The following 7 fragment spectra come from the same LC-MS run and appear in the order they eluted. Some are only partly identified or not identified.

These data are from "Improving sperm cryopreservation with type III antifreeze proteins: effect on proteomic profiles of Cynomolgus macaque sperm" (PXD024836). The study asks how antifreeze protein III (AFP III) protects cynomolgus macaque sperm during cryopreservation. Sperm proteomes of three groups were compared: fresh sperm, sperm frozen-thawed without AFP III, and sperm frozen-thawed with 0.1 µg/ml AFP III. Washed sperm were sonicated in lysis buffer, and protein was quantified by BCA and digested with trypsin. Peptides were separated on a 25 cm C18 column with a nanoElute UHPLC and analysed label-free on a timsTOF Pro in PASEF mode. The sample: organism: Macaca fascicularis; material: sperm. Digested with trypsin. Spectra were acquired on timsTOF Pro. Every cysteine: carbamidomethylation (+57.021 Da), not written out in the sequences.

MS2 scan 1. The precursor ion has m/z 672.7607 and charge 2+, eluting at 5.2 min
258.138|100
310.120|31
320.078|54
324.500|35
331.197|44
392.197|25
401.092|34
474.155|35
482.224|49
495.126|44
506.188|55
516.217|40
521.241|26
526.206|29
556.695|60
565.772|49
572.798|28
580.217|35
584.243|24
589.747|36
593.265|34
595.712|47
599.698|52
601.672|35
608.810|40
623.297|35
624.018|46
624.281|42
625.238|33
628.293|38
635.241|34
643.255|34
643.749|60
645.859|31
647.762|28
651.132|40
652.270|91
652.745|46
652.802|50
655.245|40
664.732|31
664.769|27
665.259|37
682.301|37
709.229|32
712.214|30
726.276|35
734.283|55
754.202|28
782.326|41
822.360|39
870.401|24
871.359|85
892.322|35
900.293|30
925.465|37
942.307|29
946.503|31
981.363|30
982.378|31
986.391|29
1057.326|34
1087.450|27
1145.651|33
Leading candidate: PCTDHNCEPSK (65%)
Fragment assignments:
ion	m/z
y3	331.197
y7	871.359
y8	986.391
y9	1087.450

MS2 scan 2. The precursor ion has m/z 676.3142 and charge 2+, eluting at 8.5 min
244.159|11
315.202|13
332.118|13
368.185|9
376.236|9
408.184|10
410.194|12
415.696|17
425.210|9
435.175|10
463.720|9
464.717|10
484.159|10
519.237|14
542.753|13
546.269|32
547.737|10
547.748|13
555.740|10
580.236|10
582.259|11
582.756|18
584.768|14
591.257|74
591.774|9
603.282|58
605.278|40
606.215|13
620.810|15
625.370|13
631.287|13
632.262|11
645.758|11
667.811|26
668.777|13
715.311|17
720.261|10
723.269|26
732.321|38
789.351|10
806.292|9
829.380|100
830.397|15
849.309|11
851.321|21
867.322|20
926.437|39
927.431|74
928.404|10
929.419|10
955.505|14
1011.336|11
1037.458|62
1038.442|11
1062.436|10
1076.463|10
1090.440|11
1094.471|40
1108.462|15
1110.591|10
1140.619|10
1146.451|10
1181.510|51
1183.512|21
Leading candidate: GISGQ[-17.0265]PPEGCAAPK (75%)
Fragment assignments:
ion	m/z
y2	244.159
y3	315.202
y5	546.269
y6	603.282
y7	732.321
y8	829.380
y9	926.437
y9(2+)	463.720
y10	1037.458
y10(2+)	519.237
y11	1094.471
y11(2+)	547.748
y12	1181.510
y12(2+)	591.257
b12	1108.462
y7-NH3	715.311
y11-H2O	1076.463
y12-H2O(2+)	582.259
y12-NH3(2+)	582.756
b5-H2O	408.184
b9-NH3	789.351
b12-H2O	1090.440
precursor-NH3(2+)	667.811

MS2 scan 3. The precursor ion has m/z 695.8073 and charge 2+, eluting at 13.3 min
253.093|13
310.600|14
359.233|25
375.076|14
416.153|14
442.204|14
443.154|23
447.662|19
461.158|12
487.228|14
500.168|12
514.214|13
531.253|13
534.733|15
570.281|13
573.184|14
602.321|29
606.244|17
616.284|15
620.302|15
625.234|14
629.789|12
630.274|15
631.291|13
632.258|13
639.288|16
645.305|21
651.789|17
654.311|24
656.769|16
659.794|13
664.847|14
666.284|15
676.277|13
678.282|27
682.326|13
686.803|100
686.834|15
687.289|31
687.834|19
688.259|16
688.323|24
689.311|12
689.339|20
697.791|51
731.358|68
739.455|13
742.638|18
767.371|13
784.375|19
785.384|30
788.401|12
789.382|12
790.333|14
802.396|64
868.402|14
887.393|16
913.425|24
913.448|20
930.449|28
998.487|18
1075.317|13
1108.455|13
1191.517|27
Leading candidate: none found

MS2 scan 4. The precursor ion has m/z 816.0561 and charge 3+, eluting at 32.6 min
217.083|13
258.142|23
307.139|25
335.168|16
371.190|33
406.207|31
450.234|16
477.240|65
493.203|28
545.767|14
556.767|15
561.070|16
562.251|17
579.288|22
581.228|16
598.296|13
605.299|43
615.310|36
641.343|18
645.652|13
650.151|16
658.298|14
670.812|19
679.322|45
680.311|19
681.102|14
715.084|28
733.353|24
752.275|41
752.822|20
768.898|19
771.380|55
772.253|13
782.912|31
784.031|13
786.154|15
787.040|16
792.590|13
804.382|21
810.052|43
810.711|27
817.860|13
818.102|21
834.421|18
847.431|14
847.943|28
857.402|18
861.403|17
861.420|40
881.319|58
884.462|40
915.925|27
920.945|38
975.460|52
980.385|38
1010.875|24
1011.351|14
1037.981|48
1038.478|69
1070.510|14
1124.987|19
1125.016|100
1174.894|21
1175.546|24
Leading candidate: KTDTDPLLQTDELNQQQAMQK isolated at M+1 (35%); alternatively KTDTDPLLQ[+0.9840]TDELNQQQAMQK (35%); alternatively KTDTDPLLQTDELN[+0.9840]QQQAMQK (5%)
Fragment assignments (top candidate):
ion	m/z
y3	406.207
y4	477.240
y5	605.299
y6	733.353
y7	861.420
y8	975.460
b6	658.298
b7	771.380
b8	884.462
b12(2+)	679.322
b16(2+)	920.945
y2-NH3	258.142
b12-NH3(2+)	670.812
precursor-NH3(3+)	810.052

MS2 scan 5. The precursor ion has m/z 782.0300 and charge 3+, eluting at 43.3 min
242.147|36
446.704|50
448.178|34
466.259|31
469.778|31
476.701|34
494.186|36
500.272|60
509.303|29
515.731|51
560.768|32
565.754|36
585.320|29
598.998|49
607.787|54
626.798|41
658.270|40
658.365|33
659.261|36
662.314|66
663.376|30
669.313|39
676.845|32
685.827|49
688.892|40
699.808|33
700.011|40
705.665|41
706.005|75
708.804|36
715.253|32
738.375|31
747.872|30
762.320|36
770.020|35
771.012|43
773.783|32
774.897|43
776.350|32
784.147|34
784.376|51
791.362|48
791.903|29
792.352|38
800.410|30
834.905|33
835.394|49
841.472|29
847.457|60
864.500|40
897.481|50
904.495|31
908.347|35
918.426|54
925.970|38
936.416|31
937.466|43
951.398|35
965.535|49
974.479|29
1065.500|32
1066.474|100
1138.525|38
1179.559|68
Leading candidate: DNTYS[-18.0106]LSSTLTLSSTEYQSHK (35%)
Fragment assignments:
ion	m/z
y5	662.314
y6	791.362
y7(2+)	446.704
y9	1066.474
y10	1179.559
y13(2+)	747.872
y15(2+)	834.905
y17(2+)	925.970
b4	494.186
b9	951.398
b6-H2O	658.270
b6-NH3	659.261
precursor-NH3(3+)	776.350
internal NTYS[-18.0106]	448.178

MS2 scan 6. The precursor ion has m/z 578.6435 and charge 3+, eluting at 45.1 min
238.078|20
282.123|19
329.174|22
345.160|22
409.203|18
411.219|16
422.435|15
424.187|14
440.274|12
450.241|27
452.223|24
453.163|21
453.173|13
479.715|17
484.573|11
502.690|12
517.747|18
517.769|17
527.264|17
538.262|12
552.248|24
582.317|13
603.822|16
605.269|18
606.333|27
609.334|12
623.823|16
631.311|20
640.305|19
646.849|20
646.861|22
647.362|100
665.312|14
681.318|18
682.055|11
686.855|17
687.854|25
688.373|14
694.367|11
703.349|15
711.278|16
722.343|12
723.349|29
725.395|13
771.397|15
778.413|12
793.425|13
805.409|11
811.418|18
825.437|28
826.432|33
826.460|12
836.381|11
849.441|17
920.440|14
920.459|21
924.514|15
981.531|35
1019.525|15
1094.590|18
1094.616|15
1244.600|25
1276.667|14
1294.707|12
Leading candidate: PMVNPTLGVHEADLLK (90%)
Fragment assignments:
ion	m/z
y6	688.373
y7	825.437
y8	924.514
y9	981.531
y10	1094.616
y12(2+)	646.861
b6	640.305
b12(2+)	623.823
b13(2+)	681.318

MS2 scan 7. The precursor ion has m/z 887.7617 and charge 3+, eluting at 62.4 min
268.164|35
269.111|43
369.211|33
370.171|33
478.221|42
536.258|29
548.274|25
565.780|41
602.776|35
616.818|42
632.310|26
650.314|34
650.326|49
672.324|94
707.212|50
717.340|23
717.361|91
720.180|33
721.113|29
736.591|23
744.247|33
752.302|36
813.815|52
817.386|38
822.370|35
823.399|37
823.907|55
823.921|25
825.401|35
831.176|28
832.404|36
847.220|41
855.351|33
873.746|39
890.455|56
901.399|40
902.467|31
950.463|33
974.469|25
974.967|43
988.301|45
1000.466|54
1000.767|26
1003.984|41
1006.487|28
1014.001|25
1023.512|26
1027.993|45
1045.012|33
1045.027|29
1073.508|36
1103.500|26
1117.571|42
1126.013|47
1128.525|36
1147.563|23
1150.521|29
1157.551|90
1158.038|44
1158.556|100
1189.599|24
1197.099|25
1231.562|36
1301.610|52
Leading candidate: TFVPGSQPGEFTLGNIQNHPGLTSY (30%); alternatively WPVEMAVERGGSVFAAATGGEGNGRR (5%)
More than one sequence is compatible with the scan.
Fragment assignments (top candidate):
ion	m/z
y2	269.111
y22(2+)	1157.551
b7	717.361
b10	1000.466
b11	1147.563
b23(2+)	1197.099
y19-H2O(2+)	1027.993
b12-NH3	1231.562
b19-H2O(2+)	1003.984